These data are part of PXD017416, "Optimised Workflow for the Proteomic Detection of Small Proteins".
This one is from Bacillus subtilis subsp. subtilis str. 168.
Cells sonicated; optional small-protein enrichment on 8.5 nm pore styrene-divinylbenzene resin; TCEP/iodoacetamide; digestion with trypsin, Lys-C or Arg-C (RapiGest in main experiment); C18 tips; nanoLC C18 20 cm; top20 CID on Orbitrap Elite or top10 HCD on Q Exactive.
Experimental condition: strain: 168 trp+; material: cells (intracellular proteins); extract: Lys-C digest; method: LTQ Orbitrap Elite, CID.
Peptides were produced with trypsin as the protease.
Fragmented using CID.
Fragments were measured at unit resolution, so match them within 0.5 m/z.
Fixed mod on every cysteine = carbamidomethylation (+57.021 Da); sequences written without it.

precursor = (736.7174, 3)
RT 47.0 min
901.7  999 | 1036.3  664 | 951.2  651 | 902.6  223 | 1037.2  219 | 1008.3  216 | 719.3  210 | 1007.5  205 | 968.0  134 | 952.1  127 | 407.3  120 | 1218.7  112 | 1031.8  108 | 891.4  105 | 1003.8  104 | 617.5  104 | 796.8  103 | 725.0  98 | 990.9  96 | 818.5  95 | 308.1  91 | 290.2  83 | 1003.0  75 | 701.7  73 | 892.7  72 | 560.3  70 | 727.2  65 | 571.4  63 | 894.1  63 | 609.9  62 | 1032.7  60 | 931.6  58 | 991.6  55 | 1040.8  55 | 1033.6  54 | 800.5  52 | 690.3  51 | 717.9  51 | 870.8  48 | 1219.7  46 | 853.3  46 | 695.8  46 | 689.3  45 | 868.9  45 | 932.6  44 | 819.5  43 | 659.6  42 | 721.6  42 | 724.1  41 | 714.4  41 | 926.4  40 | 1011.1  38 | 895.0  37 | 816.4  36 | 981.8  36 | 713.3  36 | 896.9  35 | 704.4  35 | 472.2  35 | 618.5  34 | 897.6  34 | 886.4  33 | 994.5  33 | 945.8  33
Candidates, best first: not identified
Observed mass: 2207.130 Da